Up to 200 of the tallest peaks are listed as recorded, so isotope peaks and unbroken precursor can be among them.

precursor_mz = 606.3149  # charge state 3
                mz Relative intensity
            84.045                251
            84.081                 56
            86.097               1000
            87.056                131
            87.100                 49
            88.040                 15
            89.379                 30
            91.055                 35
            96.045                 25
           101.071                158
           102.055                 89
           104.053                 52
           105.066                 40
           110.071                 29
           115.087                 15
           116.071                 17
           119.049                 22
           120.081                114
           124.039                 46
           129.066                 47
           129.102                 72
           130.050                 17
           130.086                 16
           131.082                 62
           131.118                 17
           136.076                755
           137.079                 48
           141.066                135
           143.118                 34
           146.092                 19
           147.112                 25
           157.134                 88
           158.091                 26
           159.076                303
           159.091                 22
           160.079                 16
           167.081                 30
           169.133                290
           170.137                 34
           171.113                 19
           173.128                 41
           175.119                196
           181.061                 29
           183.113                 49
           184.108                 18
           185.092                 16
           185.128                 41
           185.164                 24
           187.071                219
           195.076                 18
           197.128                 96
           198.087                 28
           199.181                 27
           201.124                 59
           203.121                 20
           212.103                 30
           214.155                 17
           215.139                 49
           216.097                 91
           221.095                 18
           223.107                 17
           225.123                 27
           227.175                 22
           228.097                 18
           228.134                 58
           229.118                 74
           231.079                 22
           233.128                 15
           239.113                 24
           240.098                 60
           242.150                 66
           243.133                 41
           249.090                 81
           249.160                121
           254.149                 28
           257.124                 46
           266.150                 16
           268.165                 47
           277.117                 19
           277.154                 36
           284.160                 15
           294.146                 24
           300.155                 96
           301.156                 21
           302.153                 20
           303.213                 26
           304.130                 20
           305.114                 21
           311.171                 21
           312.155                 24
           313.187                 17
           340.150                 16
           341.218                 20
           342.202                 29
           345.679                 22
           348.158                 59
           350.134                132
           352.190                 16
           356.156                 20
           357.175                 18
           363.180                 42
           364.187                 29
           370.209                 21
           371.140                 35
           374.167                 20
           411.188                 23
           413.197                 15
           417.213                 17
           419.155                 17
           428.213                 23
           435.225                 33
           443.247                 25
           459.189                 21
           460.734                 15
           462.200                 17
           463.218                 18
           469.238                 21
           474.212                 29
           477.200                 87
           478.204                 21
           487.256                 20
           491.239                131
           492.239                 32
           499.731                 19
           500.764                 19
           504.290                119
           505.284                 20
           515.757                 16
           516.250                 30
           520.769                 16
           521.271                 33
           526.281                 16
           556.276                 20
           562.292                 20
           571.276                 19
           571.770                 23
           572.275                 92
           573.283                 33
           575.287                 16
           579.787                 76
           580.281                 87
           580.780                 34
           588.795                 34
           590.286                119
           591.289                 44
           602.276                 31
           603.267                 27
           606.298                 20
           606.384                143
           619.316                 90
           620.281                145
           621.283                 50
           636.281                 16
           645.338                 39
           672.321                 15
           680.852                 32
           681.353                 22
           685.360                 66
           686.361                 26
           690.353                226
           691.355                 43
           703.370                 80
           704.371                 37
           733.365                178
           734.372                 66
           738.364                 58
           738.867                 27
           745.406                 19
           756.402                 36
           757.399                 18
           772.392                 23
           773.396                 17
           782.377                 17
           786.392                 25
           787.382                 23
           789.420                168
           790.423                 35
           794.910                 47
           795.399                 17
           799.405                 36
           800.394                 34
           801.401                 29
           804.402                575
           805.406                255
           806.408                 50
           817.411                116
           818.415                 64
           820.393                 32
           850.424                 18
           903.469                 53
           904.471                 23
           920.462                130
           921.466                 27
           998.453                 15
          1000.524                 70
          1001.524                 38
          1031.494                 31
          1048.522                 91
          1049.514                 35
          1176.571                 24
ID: M[+15.9949]TVELINPVAIEQGMR (confident)
Modified residues: oxidation on M1; Monoisotopic mass: 1815.9223 Da; Intensity explained: 41%; Backbone bonds with an ion: 13 of 15; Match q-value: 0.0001; Order taken from the database: M1-T2, G14-M15
Assignments:
  175.119 y1+
  363.180 y3+
  491.239 y4+
  620.281 y5+
  733.365 y6+
  804.402 y7+
  903.469 y8+
  1000.524 y9+
  500.764 y9++
  249.090 b2+
  348.158 b3+
  477.200 b4+
  590.286 b5+
  703.370 b6+
  817.411 b7+
  158.091 y1-NH3+
  474.212 y4-NH3+
  602.276 y5-H2O+
  786.392 y7-H2O+
  787.382 y7-NH3+
  185.092 b2-CH4SO+
  231.079 b2-H2O+
  284.160 b3-CH4SO+
  459.189 b4-H2O+
  572.275 b5-H2O+
  685.360 b6-H2O+
  799.405 b7-H2O+
  221.095 a2+
  562.292 a5+
  268.165 PVA internal
  311.171 NPV internal
  341.218 LIN internal
  342.202 VEL internal
  428.213 IEQG internal
  443.247 TVEL internal
  84.045 immonium E-H2O
  86.097 immonium L/I
  87.056 immonium N
  101.071 immonium Q
  102.055 immonium E
  104.053 immonium M
  87.100 immonium L/I isotope
  478.204 b4+ isotope
  492.239 y4+ isotope
  573.283 b5-H2O+ isotope
  591.289 b5+ isotope
  686.361 b6-H2O+ isotope
  704.371 b6+ isotope
  734.372 y6+ isotope
  805.406 y7+ isotope
  806.408 y7+ 2nd isotope
  818.415 b7+ isotope
  904.471 y8+ isotope
  1001.524 y9+ isotope
Probable second peptide in the scan: GEYLSASQLDALQQMVADSNKR (4+, m/z 606.80): b2+ 187.071, y2+ 303.213, b3+ 350.134, b4+ 463.218, y4+ 504.290, y5+ 619.316, b6+ 621.283, y6+ 690.353, y7+ 789.420, y8+ 920.462, y9+ 1048.522, y10+ 1176.571

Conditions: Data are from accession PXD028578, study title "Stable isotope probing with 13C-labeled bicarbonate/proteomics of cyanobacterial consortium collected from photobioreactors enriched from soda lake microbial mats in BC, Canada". Stable isotope probing with 13C-bicarbonate combined with metaproteomics was used to follow carbon transfer from the cyanobacterium Candidatus Phormidium alkaliphilum to heterotrophic members of an alkaliphilic soda-lake consortium. Cultures from a stirred photobioreactor received 2% 13C bicarbonate under a 16:8 h light:dark cycle. Samples were taken initially and at the end of each day and night over two days. Sample details: organism: cyanobacterial consortium (Candidatus Phormidium alkaliphilum with heterotrophic bacteria); material: cell pellet; treatment: 13C-bicarbonate (2% 13C); setting: stirred photobioreactor, 16:8 h light:dark. Proteolysis: trypsin. Acquired on Q Exactive with HCD.